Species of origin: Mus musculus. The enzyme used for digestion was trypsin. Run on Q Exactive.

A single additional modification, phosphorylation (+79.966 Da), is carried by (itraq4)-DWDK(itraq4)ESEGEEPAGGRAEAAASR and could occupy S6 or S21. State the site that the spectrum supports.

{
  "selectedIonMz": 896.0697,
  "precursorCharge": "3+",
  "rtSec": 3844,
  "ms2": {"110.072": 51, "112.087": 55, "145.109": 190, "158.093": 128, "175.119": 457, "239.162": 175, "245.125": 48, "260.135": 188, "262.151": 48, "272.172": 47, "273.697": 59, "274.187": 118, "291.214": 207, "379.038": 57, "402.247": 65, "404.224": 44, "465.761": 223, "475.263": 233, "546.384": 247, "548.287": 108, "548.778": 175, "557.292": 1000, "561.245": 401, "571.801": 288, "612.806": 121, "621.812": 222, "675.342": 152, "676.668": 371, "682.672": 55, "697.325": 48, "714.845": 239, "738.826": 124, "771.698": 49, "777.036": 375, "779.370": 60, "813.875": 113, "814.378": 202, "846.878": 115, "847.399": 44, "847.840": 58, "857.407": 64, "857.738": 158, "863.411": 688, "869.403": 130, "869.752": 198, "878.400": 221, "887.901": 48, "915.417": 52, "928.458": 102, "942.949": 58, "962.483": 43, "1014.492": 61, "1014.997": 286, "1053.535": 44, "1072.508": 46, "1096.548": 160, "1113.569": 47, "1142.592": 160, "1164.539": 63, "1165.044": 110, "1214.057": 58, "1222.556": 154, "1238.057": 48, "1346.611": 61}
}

The location is S6: (itraq4)-DWDK(itraq4)ES(ph)EGEEPAGGRAEAAASR. There is a fit between y5 at 475.263, y12^2+ at 557.292 and y15^2+ at 714.845 and S6, and none between y5 at 475.263, y12^2+ at 557.292 and y15^2+ at 714.845 and S21.

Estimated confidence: confident
Interpreted peaks: 112.087 -> immonium R-17; 145.109 -> tag ion; 158.093 -> y1-17; 175.119 -> y1; 245.125 -> y2-17; 260.135 -> b1; 262.151 -> y2; 402.247 -> internal K(itraq4)E; 404.224 -> y4; 475.263 -> y5; 548.287 -> y12-18^2+; 548.778 -> y12-17^2+; 557.292 -> y12^2+; 561.245 -> b3; 612.806 -> y13-18^2+; 621.812 -> y13^2+; 675.342 -> y7; 714.845 -> y15^2+; 779.370 -> y16^2+; 813.875 -> y17-98^2+; 814.378 -> y17-98^2+ M+1; 863.411 -> precursor-98^3+; 878.400 -> y18-98^2+; 928.458 -> y10-17; 962.483 -> b5; 1014.492 -> y19-98^2+; 1096.548 -> y12-17; 1113.569 -> y12; 1165.044 -> y21-98^2+; 1346.611 -> b9-98